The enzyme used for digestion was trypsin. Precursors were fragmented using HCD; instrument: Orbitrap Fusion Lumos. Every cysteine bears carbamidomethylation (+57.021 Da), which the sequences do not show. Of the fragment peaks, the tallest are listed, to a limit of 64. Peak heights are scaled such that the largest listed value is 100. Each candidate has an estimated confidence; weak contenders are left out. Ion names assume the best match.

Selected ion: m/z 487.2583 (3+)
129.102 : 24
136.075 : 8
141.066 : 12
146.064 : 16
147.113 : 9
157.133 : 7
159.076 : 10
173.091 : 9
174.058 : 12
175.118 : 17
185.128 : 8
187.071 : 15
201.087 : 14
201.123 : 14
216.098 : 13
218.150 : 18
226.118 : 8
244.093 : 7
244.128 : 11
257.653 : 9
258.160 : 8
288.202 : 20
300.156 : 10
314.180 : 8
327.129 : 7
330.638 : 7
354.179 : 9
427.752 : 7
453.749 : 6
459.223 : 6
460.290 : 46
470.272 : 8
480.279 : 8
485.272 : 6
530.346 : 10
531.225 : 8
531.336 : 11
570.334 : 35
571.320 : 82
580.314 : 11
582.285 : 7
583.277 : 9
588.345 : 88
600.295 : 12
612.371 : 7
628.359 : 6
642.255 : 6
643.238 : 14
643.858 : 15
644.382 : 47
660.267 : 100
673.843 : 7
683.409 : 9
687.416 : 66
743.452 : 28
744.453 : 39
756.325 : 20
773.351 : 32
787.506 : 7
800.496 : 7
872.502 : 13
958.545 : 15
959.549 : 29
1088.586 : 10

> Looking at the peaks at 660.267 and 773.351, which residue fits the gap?
Here the gap is 113.084, a match for leucine or isoleucine (L/I) with its residue mass of 113.084.

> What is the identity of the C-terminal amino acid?
K, that is, lysine.

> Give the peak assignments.
y1 +K 147.11; y2 +A 218.15; y3 +K[+114.0429] 460.29; y4 +Q 588.35; y5 +V 687.42; y6 +L 800.50; y10^2+ 643.86; b1 +[+42.0106]-M 174.06; b4 +DKN 531.23; b5 +E 660.27; b5^2+ 330.64; b6 +L 773.35; y1-18 129.10; y2-17 201.12; y4-18 570.33; y4-17 571.32; b5-18 642.26; b5-17 643.24; b6-17 756.33; a1 146.06; int NE-28 216.10; int NE 244.09; int DK 244.13; int VQK[+114.0429] 470.27; int KNEL 485.27

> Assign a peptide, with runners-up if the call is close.
* [+42.0106]-MDKNELVQK[+114.0429]AK: 99%

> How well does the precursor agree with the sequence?
The mass error is +2.1 ppm, as the calculated m/z is 487.2573.

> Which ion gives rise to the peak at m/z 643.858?
For m/z 643.858, the assignment is y10^2+: the last 10 residues (DKNELVQKAK), charge 2+.